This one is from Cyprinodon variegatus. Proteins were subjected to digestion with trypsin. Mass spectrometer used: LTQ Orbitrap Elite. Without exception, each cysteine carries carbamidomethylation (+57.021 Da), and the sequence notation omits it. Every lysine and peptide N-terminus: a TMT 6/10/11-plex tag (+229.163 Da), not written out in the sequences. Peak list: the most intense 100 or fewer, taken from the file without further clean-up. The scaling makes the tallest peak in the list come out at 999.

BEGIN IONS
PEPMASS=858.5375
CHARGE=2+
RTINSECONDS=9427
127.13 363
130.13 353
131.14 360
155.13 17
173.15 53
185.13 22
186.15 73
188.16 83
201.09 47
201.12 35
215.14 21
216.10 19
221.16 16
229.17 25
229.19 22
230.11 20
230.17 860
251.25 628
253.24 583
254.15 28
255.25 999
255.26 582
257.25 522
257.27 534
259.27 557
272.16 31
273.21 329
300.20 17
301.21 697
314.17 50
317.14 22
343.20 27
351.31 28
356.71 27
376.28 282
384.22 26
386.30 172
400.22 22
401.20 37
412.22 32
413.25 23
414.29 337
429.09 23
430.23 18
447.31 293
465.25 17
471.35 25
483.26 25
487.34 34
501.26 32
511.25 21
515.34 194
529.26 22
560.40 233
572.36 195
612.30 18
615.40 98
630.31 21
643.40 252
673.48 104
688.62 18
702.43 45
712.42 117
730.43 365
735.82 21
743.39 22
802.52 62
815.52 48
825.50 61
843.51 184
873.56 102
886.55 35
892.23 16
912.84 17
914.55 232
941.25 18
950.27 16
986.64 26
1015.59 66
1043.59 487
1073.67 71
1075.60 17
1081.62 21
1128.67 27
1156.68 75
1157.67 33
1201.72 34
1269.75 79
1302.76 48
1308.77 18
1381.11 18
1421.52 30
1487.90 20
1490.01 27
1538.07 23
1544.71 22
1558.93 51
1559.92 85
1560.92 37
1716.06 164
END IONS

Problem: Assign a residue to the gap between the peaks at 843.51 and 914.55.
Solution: Gap of 71.04 observed, consistent with residue mass 71.04 for alanine (A).

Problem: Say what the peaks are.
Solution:
y1: 376.28
y2: 447.31
y3: 560.40
y4: 673.48
y5: 802.52
y6: 873.56
y7: 986.64
b1: 301.21
b2: 414.29
b3: 515.34
b4: 572.36
b5: 643.40
b6: 730.43
b7: 843.51
b8: 914.55
b9: 1043.59
b10: 1156.68
b6-H2O: 712.42
b7-H2O: 825.50
a1: 273.21
a2: 386.30
a3: 487.34
a5: 615.40
a6: 702.43
a7: 815.52
a8: 886.55
a9: 1015.59
parent: 1716.06
int(LA): 185.13
int(AE): 201.09
int(SL): 201.12
int(IT): 215.14
int(GAS): 216.10
int(TGA): 230.11
int(ITG-H2O): 254.15
int(ITG): 272.16
int(LAE): 314.17
int(TGAS): 317.14
int(ITGA): 343.20
int(SLAE): 401.20
intact tag: 230.17
tag reporter: 127.13
tag reporter: 130.13
tag reporter: 131.14

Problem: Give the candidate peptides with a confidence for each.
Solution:
1. AITGASLAEILAK | firm

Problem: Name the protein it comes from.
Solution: Large ribosomal subunit protein eL24 (A0A3Q2D4U5), residues 87 to 99; the same sequence is also encoded elsewhere (other genes: 1).

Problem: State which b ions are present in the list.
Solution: b1, b2, b3, b4, b5, b6, b7, b8, b9 and b10.

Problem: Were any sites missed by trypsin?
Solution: It has none.

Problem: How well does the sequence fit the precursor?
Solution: That is an error of +0.3 ppm, since the calculated m/z is 858.5372.